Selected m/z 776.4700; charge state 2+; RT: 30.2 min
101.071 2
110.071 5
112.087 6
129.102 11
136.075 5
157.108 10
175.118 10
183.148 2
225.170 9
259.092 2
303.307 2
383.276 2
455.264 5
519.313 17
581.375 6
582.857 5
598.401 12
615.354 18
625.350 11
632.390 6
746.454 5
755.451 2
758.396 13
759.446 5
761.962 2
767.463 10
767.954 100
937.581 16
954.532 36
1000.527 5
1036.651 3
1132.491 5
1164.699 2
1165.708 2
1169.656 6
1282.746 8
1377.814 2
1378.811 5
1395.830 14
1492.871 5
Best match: RILSKPIEVQVGGR
Match confidence: 99%
Elemental formula: C68H122N22O19
Monoisotopic mass: 1550.9257 Da
Protein match: Probable ATP-dependent RNA helicase DDX46 (DDX46, Q7L014)
Order not shown by the fragments: S4-K5, P6-E8
Assigned peaks:
101.07  imm. Q
112.09  imm. R-NH3
157.11  y(1)-H2O
175.12  y(1)
383.28  b(3)
581.38  b(5)-NH3
582.86  b(10)²⁺
598.40  b(5)
615.35  y(6)
632.39  b(11)²⁺
767.46  precursor-H2O²⁺
767.95  precursor-NH3²⁺
937.58  b(8)
954.53  y(9)
1036.65  b(9)
1164.70  b(10)
1165.71  b(10) 13C
1169.66  y(11)
1282.75  y(12)
1377.81  b(13)
1378.81  y(13)-NH3
1395.83  y(13)

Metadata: The biological material was derived from Homo sapiens. The sample: strain: HEK293; material: cells; extract: total proteome; method: SILAC labelling; fraction: 03. The peptides come from proteins digested with trypsin. Fragmented by HCD.